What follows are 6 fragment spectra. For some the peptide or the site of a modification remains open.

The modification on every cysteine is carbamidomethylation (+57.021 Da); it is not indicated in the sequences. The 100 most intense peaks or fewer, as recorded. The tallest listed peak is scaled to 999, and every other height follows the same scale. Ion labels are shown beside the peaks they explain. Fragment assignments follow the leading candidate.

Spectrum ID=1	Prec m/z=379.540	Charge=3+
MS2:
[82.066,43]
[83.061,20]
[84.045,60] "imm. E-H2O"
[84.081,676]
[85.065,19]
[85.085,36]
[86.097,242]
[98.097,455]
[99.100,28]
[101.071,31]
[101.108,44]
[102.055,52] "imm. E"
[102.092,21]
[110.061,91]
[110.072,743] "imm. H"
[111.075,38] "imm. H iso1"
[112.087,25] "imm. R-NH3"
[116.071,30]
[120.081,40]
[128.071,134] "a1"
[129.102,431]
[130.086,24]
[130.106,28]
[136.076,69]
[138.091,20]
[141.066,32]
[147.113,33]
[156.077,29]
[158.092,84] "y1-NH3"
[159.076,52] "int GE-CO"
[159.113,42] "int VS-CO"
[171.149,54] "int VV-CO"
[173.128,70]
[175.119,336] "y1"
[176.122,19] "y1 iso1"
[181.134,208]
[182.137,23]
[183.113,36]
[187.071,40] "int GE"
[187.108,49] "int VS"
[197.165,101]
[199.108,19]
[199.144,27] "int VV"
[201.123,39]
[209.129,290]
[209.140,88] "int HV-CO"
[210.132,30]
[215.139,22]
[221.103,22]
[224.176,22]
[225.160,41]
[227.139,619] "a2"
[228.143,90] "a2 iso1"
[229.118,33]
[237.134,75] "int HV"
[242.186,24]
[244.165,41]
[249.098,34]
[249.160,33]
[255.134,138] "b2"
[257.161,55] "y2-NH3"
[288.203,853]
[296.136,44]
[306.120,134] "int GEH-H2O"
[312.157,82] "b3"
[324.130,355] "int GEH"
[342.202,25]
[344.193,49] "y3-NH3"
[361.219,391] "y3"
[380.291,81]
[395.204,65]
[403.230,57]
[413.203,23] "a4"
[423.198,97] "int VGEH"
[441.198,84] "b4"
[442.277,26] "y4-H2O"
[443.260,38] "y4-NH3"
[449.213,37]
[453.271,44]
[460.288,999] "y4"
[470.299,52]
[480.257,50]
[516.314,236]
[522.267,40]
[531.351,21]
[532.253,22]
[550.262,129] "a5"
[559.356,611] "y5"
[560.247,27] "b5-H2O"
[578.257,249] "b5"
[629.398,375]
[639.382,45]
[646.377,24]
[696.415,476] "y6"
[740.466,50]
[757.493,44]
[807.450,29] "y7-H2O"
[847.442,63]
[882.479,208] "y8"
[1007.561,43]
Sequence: (+26)-EVGEHVVSVR
Match probability: 0.85
Competing matches: another sequence or form (prob. 0.15)

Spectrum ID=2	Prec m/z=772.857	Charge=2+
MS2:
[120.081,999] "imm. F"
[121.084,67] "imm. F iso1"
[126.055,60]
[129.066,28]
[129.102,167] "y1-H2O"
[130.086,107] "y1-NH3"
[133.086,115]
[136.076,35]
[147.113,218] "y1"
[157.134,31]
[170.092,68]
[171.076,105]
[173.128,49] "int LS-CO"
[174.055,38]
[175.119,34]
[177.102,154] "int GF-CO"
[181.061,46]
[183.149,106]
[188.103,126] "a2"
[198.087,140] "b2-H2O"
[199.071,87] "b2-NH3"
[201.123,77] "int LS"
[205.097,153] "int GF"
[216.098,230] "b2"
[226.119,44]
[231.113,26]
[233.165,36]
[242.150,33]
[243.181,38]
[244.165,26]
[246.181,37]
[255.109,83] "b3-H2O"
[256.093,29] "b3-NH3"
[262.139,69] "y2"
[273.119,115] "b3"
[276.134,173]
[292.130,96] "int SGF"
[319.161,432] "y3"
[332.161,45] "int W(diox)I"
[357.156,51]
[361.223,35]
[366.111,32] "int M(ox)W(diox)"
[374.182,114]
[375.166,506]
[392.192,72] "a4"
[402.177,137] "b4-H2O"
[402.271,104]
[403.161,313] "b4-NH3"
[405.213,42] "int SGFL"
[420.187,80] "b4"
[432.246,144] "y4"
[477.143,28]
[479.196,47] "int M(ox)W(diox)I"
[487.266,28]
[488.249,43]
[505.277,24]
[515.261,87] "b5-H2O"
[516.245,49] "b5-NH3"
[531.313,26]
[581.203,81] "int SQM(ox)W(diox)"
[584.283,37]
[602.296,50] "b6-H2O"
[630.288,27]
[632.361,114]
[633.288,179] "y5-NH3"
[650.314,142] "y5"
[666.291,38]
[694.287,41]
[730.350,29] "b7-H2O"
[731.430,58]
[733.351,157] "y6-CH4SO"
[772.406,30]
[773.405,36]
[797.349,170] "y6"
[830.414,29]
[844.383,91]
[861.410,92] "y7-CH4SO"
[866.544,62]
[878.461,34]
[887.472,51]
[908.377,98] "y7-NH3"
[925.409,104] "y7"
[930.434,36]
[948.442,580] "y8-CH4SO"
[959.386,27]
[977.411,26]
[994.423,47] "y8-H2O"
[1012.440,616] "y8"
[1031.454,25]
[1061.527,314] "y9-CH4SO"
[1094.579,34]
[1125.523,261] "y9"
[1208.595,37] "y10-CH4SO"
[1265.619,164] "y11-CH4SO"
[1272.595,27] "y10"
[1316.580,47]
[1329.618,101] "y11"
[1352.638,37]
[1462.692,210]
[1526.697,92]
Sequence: QSGFLSQM(ox)W(diox)IGDK
Match probability: 0.90

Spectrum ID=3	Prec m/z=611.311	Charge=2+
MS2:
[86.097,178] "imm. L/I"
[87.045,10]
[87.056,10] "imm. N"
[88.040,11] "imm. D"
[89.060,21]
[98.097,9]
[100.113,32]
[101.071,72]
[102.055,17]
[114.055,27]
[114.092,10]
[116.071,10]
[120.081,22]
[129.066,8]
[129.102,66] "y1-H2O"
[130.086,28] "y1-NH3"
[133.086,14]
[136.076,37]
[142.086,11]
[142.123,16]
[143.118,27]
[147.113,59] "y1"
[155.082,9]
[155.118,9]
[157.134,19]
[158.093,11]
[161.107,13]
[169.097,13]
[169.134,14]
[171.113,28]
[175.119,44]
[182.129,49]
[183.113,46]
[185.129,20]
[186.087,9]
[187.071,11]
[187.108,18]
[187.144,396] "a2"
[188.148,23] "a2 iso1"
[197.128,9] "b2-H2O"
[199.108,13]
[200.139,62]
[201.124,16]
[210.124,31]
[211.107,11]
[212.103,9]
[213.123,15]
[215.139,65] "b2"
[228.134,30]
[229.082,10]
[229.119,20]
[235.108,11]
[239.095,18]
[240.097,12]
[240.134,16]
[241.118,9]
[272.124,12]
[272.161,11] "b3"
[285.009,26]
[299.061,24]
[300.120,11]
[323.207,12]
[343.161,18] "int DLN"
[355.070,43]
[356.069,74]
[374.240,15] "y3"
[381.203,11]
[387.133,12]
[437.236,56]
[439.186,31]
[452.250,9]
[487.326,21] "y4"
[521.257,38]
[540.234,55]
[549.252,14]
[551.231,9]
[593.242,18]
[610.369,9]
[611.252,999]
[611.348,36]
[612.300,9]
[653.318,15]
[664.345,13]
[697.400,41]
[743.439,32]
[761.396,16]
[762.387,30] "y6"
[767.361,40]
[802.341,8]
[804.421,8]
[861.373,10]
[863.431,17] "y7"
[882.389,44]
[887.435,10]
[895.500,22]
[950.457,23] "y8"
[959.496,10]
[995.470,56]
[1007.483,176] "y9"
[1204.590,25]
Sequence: TIGSTCDLNLK
Match probability: 0.99

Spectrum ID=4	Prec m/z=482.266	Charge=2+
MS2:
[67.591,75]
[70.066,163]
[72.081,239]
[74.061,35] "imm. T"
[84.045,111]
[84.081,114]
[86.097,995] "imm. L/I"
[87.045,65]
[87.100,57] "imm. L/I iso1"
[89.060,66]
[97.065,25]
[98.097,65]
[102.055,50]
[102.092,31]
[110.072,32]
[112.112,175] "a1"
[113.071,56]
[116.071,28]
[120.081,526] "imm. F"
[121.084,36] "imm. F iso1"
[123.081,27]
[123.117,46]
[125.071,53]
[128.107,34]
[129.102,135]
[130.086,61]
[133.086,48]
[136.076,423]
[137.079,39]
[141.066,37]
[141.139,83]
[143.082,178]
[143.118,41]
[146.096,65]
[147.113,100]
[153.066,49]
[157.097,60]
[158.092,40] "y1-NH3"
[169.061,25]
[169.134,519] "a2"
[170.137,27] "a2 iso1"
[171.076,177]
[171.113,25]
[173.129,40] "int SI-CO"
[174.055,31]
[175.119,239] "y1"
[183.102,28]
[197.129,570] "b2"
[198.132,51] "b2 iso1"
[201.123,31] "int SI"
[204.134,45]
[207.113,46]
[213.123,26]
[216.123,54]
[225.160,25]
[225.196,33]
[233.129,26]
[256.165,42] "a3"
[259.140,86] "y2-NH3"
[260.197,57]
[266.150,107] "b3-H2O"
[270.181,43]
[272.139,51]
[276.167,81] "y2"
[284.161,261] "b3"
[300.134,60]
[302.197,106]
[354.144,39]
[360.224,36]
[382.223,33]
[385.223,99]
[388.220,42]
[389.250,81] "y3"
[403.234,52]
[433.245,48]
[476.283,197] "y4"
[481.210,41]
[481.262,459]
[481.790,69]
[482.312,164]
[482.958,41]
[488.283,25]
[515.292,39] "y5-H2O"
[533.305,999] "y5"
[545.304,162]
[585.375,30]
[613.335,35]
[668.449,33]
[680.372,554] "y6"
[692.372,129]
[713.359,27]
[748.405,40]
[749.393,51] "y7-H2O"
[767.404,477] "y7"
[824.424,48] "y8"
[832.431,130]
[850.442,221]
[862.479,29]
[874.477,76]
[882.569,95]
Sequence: (+26)-LGSFGSITR
Match probability: 0.40
Competing matches: another sequence or form (prob. 0.60)

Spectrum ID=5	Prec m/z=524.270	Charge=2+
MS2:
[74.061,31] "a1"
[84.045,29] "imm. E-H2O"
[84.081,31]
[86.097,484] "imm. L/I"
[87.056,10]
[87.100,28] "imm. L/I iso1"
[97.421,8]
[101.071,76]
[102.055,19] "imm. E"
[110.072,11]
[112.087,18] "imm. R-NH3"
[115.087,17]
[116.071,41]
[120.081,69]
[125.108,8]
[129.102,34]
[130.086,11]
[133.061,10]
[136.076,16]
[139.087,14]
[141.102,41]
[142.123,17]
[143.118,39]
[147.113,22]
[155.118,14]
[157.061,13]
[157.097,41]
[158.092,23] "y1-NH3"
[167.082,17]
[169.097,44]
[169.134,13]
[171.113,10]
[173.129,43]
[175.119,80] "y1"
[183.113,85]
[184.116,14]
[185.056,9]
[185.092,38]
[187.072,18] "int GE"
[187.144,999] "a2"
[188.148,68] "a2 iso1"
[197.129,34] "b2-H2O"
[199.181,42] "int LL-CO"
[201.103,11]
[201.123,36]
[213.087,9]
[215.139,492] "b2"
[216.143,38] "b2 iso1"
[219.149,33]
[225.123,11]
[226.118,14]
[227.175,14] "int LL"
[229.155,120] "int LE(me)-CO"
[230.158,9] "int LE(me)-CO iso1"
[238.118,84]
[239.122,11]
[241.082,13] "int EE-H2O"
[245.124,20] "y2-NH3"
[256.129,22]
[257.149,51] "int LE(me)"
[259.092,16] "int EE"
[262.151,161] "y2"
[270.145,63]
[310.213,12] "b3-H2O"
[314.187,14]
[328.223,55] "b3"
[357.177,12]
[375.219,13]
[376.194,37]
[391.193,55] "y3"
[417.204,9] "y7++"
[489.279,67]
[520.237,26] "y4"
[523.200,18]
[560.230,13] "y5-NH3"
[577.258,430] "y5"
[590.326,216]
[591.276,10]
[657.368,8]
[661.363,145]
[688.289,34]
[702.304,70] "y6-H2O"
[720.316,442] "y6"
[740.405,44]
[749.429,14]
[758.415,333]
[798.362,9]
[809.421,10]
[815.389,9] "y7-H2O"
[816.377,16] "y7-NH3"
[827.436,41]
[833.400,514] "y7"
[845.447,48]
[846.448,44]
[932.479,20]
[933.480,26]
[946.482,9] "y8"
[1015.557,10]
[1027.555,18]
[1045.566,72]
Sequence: TLLE(me)GEESR
Match probability: 0.90

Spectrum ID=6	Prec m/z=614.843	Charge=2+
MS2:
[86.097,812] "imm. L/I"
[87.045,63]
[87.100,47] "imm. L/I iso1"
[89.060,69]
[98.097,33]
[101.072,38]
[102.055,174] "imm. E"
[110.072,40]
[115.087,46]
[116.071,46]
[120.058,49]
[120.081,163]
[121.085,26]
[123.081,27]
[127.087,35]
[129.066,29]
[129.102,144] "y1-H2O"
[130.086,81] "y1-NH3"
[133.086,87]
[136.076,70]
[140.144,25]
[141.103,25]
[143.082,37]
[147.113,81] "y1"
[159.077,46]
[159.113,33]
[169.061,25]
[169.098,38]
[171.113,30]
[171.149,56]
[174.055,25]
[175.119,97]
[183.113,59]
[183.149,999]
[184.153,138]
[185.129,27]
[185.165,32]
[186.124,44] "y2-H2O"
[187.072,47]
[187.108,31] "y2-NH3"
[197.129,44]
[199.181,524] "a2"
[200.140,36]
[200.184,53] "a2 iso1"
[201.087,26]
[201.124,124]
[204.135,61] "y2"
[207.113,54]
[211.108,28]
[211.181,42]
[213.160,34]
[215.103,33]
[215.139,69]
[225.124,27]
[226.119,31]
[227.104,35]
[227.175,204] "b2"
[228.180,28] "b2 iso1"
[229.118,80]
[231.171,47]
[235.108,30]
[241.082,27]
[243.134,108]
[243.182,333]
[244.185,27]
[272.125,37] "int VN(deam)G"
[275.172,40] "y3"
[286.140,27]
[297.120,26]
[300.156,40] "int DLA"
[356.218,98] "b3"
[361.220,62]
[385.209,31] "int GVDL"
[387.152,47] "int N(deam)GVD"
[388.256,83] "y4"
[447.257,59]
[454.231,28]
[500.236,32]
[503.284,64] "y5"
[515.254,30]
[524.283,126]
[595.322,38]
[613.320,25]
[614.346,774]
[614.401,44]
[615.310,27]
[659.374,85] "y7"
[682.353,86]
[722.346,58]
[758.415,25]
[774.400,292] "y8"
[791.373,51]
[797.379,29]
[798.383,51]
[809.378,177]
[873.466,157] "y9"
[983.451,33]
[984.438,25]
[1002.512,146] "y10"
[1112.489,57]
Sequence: LIEVN(deam)GVDLAGK
Match probability: 0.99

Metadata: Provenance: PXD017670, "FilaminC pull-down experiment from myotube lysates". The study covers Homo sapiens and Mus musculus. Proteins were subjected to digestion with trypsin. MS instrument: Q Exactive. These are deconvoluted peaks, so an ion of higher charge, the precursor included, can appear at its 1+ m/z.